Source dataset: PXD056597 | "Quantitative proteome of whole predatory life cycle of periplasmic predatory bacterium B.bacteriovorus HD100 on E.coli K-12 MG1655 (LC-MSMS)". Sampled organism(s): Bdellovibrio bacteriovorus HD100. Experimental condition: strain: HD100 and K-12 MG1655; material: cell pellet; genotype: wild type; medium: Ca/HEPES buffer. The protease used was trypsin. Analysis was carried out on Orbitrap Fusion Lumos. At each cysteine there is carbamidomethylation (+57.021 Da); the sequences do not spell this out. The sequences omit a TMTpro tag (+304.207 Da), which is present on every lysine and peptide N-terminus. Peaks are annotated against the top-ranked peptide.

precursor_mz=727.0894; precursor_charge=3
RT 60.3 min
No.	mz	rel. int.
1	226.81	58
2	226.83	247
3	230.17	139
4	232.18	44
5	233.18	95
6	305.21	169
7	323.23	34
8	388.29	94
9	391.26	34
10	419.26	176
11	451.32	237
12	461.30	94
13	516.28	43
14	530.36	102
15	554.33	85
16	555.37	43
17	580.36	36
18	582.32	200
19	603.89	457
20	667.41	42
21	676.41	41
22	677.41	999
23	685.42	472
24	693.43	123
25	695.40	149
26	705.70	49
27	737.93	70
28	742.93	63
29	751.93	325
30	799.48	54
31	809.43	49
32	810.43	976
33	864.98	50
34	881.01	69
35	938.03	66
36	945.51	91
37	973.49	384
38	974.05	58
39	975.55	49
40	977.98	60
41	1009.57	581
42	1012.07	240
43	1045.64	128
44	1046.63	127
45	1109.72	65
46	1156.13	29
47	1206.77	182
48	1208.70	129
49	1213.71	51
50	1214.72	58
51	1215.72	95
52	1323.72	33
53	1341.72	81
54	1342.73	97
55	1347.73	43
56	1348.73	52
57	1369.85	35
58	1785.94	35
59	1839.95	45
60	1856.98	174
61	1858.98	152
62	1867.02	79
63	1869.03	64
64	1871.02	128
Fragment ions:
* 305.21 = cleaved tag
* 391.26 = a1
* 419.26 = b1
* 451.32 = y1
* 530.36 = int PK
* 554.33 = a2
* 555.37 = y4^2
* 580.36 = y2
* 582.32 = b2
* 603.89 = y5^2
* 667.41 = a3
* 676.41 = y6-H2O^2
* 677.41 = y3
* 685.42 = y6^2
* 693.43 = int YPK
* 695.40 = b3
* 742.93 = y7^2
* 751.93 = b7^2
* 799.48 = y8^2
* 810.43 = b4
* 864.98 = b9^2
* 881.01 = y9^2
* 945.51 = a5
* 973.49 = b5
* 1109.72 = y4
* 1206.77 = y5
Shortlist:
1. NYLDYPKPEK - confident, 99%
Modifications: only the fixed ones | Elemental formula: C83[13C]21H162N16[15N]6O27 | Calculated mass: 2178.2506 Da | Precursor mass error: -2.0 ppm | Explained intensity: 60% | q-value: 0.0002 | Species: Bdellovibrio bacteriovorus | Measured neutral mass: 2178.246 Da